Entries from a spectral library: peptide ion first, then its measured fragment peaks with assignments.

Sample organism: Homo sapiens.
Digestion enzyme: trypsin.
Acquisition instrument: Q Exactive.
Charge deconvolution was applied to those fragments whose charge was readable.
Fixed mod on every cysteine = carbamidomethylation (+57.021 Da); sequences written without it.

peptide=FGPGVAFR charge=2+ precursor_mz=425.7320
* 103.055 | 3
* 110.072 | 2
* 120.081 | 81 (imm. F)
* 127.087 | 17 (internal-GP-CO)
* 129.103 | 4
* 132.081 | 2
* 136.076 | 2
* 155.082 | 27 (internal-GP)
* 158.093 | 4 (y1-NH3)
* 172.109 | 2
* 173.129 | 10
* 175.120 | 19 (y1)
* 177.103 | 11 (a2)
* 191.119 | 2 (internal-AF-CO)
* 201.124 | 1
* 205.098 | 8 (b2)
* 212.104 | 4 (internal-GPG)
* 219.114 | 1 (internal-AF)
* 226.155 | 3
* 228.135 | 2 (internal-GVA)
* 254.150 | 7 (internal-PGV)
* 283.177 | 6
* 288.205 | 1
* 305.161 | 4 (y2-NH3)
* 311.172 | 2 (internal-GPGV)
* 322.188 | 7 (y2)
* 325.188 | 3 (internal-PGVA)
* 376.199 | 5 (y3-NH3)
* 393.226 | 33 (y3)
* 488.319 | 2
* 492.295 | 22 (y4)
* 522.316 | 2
* 532.290 | 2 (y5-NH3)
* 549.316 | 100 (y5)
* 629.339 | 1 (y6-NH3)
* 646.370 | 74 (y6)
* 651.386 | 7
* 685.381 | 4
* 686.367 | 3 (y7-NH3)
* 703.390 | 35 (y7)
Probability: 99%

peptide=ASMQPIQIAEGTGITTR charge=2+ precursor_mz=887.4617
* 101.072 | 10 (imm. Q)
* 104.053 | 30 (imm. M)
* 110.072 | 2
* 129.103 | 2
* 136.076 | 4
* 143.082 | 1
* 149.074 | 8
* 159.077 | 3 (b2)
* 169.098 | 2
* 175.119 | 5 (y1)
* 183.149 | 12 (internal-PI-CO)
* 191.085 | 2 (internal-SM-CO)
* 211.144 | 6 (internal-PI)
* 214.155 | 3 (internal-IQ-CO)
* 219.080 | 2 (internal-SM)
* 226.119 | 2 (internal-QP)
* 242.150 | 5 (internal-IQ)
* 260.107 | 17 (internal-MQ)
* 271.140 | 2
* 276.167 | 2 (y2)
* 290.116 | 4 (b3)
* 294.181 | 2
* 307.144 | 11
* 339.203 | 23 (internal-QPI)
* 347.137 | 3 (internal-SMQ)
* 357.122 | 3
* 373.208 | 3 (internal-TGIT)
* 377.215 | 6 (y3)
* 400.167 | 2 (b4-H2O)
* 402.180 | 2
* 410.240 | 1
* 418.176 | 5 (b4)
* 450.235 | 3
* 452.288 | 4 (internal-PIQI)
* 515.231 | 2 (b5)
* 523.322 | 2 (internal-PIQIA)
* 543.205 | 15
* 547.321 | 5 (y5)
* 628.312 | 2 (b6)
* 648.367 | 2 (y6)
* 652.371 | 2 (internal-PIQIAE)
* 678.876 | 2 (y13(2+))
* 705.389 | 22 (y7)
* 816.418 | 3 (y8-H2O)
* 834.432 | 16 (y8)
* 849.454 | 3
* 905.470 | 47 (y9)
* 1018.554 | 31 (y10)
* 1128.602 | 2 (y11-H2O)
* 1129.591 | 5 (y11-NH3)
* 1130.565 | 2
* 1146.611 | 29 (y11)
* 1259.697 | 5 (y12)
* 1312.703 | 2
* 1339.715 | 3 (y13-NH3)
* 1356.750 | 100 (y13)
* 1466.797 | 7 (y14-H2O)
Probability: 99%

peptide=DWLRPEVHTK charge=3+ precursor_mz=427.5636
* 100.076 | 6
* 110.072 | 98 (imm. H)
* 120.081 | 14
* 129.103 | 48 (y1-H2O)
* 130.065 | 33
* 130.087 | 29 (y1-NH3)
* 132.081 | 48
* 136.076 | 9
* 143.045 | 51
* 143.118 | 12
* 145.097 | 9
* 147.113 | 34 (y1)
* 158.084 | 12
* 159.092 | 20 (imm. W)
* 169.076 | 12
* 170.060 | 23
* 173.093 | 6
* 175.120 | 9
* 187.087 | 22
* 197.128 | 8
* 199.087 | 9
* 223.156 | 8
* 230.150 | 11 (y2-H2O)
* 234.145 | 6
* 237.135 | 6 (internal-VH)
* 239.082 | 7
* 239.114 | 7 (internal-HT)
* 248.161 | 34 (y2)
* 251.150 | 8
* 253.166 | 32
* 256.108 | 13
* 270.193 | 16 (internal-LR)
* 274.119 | 100 (a2)
* 278.155 | 8
* 284.104 | 16 (b2-H2O)
* 302.114 | 13 (b2)
* 366.712 | 15
* 367.212 | 16 (y3-H2O)
* 385.219 | 10 (y3)
* 394.227 | 11
* 441.217 | 9
* 496.288 | 26 (internal-LRPE)
* 533.293 | 6
* 567.362 | 11
* 595.357 | 32
* 601.390 | 6
* 602.391 | 9
* 613.300 | 7
* 654.369 | 9
* 680.358 | 9
* 704.423 | 36
* 710.382 | 21 (y6)
* 715.475 | 14
* 732.418 | 30
* 789.443 | 7
* 797.404 | 7
* 833.462 | 30
* 836.435 | 7
* 851.477 | 8
* 866.486 | 12 (y7)
* 943.545 | 13
* 961.558 | 53 (y8-H2O)
* 979.570 | 90 (y8)
* 1148.622 | 7 (y9-NH3)
Probability: 98%